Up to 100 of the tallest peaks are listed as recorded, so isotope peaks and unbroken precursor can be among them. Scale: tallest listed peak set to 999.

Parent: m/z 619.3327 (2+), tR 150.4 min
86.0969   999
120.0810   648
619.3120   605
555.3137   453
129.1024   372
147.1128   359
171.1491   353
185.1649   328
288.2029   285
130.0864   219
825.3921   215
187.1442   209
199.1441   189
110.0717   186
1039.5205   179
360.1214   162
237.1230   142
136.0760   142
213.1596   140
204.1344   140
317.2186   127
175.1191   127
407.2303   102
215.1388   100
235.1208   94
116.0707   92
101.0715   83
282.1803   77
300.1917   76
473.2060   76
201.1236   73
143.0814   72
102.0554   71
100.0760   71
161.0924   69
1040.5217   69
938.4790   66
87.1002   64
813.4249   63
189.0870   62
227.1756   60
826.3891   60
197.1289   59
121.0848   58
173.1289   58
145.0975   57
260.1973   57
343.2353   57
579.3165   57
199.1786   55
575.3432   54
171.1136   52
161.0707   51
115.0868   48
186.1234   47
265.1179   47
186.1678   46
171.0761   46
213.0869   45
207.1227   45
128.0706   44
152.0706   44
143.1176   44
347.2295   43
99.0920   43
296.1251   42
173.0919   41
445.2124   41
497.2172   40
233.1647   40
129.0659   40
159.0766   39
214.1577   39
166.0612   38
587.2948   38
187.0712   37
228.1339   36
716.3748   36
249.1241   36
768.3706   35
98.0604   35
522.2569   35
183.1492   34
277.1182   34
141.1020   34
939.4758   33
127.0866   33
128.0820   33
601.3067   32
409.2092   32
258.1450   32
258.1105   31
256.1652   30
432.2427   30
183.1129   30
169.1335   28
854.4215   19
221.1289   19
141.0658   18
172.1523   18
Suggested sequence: VVTLGYW[Oxidation]DIR
Certainty: 75%
Assigned peaks: 86.0969 [immonium L/I], 171.1491 [a2], 288.2029 [y2], 825.3921 [y6], 199.1441 [b2], 1039.5205 [y8], 136.0760 [immonium Y], 175.1191 [y1], 282.1803 [b3-H2O], 300.1917 [b3], 1040.5217 [y8 isotope], 938.4790 [y7], 87.1002 [immonium L/I isotope], 826.3891 [y6 isotope], 587.2948 [y4-H2O], 768.3706 [y5], 939.4758 [y7 isotope], 172.1523 [a2 isotope]

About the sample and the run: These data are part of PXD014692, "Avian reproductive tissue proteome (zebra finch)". Sample from Taeniopygia guttata. The sample: run type: fraction series; extract: RIPA buffer protein extract, SDS-PAGE in-gel tryptic digest. The digestion used trypsin. These are HCD spectra acquired on Q Exactive.